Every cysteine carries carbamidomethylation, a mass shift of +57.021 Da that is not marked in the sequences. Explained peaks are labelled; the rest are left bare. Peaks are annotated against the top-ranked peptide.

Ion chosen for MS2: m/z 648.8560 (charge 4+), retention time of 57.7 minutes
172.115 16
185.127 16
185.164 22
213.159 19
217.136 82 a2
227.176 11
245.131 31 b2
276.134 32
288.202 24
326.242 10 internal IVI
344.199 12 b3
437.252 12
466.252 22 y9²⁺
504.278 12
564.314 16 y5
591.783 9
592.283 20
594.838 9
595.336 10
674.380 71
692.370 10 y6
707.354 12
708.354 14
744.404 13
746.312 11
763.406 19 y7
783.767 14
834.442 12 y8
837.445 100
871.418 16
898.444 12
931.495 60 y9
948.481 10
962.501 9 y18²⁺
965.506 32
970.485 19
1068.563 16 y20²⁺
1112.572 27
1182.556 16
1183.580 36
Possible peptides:
- MIVIVLGHHLGKDFTPAAQAAFQK [very likely]
Chemical formula: C120H190N32O30S
Calculated monoisotopic mass: 2591.4046 Da
Precursor error: -3.8 ppm
Share of listed intensity explained: 33%
Bond coverage: 9 of 23
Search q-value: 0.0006
Cleavage: one end was not made by the enzyme

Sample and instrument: The biological material was derived from Mus musculus. Sample details: material: tibialis anterior muscle (pooled); extract: diGly (K-ε-GG) ubiquitin remnant peptide enrichment. The proteins were cleaved with trypsin. Tandem mass spectra were obtained on Orbitrap Fusion Lumos by means of HCD fragmentation.